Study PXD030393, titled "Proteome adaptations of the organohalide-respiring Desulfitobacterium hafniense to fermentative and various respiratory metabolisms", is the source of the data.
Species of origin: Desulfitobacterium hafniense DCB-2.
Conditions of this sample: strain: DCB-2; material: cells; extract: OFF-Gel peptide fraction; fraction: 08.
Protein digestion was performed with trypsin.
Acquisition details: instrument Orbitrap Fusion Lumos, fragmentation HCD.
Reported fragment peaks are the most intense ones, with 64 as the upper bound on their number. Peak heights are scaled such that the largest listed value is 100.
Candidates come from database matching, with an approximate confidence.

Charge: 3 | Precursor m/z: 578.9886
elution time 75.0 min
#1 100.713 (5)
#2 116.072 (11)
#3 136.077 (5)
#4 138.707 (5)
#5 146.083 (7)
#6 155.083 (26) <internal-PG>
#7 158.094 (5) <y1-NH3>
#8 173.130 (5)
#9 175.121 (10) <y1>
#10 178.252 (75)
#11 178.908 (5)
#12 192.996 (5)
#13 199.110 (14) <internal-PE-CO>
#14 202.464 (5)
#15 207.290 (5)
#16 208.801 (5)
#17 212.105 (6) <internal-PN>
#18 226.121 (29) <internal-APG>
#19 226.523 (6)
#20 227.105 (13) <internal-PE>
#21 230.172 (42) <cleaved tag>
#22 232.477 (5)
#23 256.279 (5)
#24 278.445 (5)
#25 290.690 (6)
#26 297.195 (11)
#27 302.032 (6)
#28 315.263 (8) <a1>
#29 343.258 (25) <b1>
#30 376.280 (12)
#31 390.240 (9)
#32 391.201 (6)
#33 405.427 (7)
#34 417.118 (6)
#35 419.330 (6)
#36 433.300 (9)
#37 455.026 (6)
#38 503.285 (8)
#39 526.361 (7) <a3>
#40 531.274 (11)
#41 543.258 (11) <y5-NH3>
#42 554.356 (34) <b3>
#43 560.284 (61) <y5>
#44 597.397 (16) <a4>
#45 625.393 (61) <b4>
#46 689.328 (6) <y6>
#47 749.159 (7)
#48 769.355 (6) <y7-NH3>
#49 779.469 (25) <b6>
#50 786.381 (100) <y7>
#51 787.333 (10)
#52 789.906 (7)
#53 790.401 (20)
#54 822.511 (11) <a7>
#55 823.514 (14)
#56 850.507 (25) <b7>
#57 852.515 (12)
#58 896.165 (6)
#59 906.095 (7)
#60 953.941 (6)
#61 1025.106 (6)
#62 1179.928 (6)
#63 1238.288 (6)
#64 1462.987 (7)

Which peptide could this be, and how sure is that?
  [TMT6plex]-LPNAPGAVPEPNSSR - 99%

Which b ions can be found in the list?
b1, b3, b4, b6 and b7.

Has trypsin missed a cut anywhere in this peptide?
Missed cleavages: none.

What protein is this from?
Sigma54 specific transcriptional regulator, Fis family (Dhaf_1361, B8G299), residues 412 to 426.

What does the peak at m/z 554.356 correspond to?
The signal at m/z 554.356 corresponds to b3, namely the first 3 residues (LPN), charge 1+.